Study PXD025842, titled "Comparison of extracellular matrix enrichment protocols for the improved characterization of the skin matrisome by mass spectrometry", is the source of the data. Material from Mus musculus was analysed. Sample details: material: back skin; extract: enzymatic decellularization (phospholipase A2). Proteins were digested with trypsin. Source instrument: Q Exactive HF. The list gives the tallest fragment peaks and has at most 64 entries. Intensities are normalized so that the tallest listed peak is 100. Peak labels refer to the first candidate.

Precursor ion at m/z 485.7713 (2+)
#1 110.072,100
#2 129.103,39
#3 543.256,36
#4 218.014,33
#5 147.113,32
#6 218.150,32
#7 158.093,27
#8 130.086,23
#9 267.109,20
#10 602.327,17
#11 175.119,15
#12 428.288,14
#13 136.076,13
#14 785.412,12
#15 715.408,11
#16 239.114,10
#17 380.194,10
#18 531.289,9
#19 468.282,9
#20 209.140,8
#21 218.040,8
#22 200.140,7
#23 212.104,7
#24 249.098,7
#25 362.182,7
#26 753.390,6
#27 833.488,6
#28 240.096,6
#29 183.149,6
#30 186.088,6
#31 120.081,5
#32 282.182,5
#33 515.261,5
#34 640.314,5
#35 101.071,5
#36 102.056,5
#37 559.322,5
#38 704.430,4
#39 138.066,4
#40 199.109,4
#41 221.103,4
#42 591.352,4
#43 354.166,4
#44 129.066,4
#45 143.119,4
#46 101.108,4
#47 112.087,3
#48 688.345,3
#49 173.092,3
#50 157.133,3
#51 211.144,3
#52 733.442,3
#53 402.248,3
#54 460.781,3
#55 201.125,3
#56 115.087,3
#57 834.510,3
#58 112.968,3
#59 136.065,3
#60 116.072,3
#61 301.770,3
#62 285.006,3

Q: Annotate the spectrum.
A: 147.113 [y1 +K], 218.150 [y2 +A], 428.288 [y4 +PI], 591.352 [y5 +Y], 704.430 [y6 +L], 833.488 [y7 +E], 267.109 [b2 +HE], 380.194 [b3 +L], 543.256 [b4 +Y], 640.314 [b5 +P], 753.390 [b6 +I], 129.103 [y1-H2O], 130.086 [y1-NH3], 200.140 [y2-H2O], 201.125 [y2-NH3], 249.098 [b2-H2O], 362.182 [b3-H2O], 239.114 [a2], 515.261 [a4], 183.149 [internal PI-CO], 211.144 [internal PI], 282.182 [internal PIA], 101.108 [imm. K], 102.056 [imm. E], 110.072 [imm. H], 136.076 [imm. Y]

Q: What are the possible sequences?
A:
1) HELYPIAK, almost certain

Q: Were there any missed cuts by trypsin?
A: Missed sites: 0.

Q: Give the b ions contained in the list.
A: b2, b3, b4, b5 and b6.

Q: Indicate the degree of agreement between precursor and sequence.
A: m/z calculated: 485.7715. Resulting error: -0.3 ppm.